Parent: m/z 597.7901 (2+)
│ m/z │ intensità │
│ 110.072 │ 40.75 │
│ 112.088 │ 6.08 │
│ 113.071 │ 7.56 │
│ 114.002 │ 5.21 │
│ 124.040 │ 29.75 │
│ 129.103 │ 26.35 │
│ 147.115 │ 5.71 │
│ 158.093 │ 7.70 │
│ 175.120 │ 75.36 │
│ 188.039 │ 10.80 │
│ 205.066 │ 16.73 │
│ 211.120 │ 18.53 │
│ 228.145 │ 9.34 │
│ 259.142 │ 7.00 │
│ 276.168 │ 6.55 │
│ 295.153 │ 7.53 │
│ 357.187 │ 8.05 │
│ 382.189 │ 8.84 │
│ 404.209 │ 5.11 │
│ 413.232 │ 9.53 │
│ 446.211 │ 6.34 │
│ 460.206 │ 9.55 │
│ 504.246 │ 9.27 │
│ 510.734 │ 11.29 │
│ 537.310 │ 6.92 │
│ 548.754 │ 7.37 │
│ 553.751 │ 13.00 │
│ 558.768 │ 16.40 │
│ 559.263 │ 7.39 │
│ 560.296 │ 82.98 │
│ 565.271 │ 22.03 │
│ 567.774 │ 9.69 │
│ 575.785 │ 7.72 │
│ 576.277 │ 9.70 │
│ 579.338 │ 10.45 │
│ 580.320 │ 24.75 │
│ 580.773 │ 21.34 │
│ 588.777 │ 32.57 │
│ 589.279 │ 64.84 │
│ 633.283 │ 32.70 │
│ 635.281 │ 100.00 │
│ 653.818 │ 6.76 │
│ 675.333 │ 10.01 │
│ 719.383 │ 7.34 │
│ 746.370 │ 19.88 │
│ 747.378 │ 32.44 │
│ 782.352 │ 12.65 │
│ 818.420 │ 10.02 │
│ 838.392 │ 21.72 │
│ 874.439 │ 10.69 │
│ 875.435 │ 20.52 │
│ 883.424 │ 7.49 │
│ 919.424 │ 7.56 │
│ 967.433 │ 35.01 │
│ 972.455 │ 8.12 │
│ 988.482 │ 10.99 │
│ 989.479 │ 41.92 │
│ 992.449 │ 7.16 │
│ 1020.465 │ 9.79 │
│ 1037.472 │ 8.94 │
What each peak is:
  175.12 y1+
  276.17 y2+
  413.23 y3+
  560.30 y4+
  675.33 y5+
  838.39 y6+
  967.43 y7+
  228.15 b2+
  357.19 b3+
  635.28 b5+
  782.35 b6+
  919.42 b7+
  460.21 b7++
  1020.47 b8+
  510.73 b8++
  158.09 y1-NH3+
  259.14 y2-NH3+
  553.75 y8-NH3++
  211.12 b2-NH3+
  588.78 precursor-H2O++
  589.28 precursor-NH3++
  110.07 imm(H)
  112.09 imm(R-NH3)
Interpretation: AREYDFHTR
Certainty: 99%
Modified residues: none; Calculated monoisotopic mass: 1193.5578 Da; Precursor mass error: +6.6 ppm; Explained intensity: 54%; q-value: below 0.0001; Protein: UDP-N-acetyl-D-glucosamine 6-dehydrogenase (DEACI_0263, A0A8S0XUQ6); Protein's organism: Acididesulfobacillus acetoxydans; Stretches of unproven order: A1-R2

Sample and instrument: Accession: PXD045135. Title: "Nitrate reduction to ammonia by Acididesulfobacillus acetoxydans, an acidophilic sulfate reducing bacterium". Sample species: Acididesulfobacillus acetoxydans. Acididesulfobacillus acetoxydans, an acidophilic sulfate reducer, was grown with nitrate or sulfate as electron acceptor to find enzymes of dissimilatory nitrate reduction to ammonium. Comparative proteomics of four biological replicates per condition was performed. Recorded for this sample: strain: DSM 29876; material: cells; medium: anoxic basal medium with glycerol and yeast extract; time: mid-exponential phase; treatment: nitrate as electron acceptor (20 mM nitrate). The proteins underwent trypsin digestion. For these measurements the instrument was Orbitrap Exploris 480 and fragmentation was done by HCD.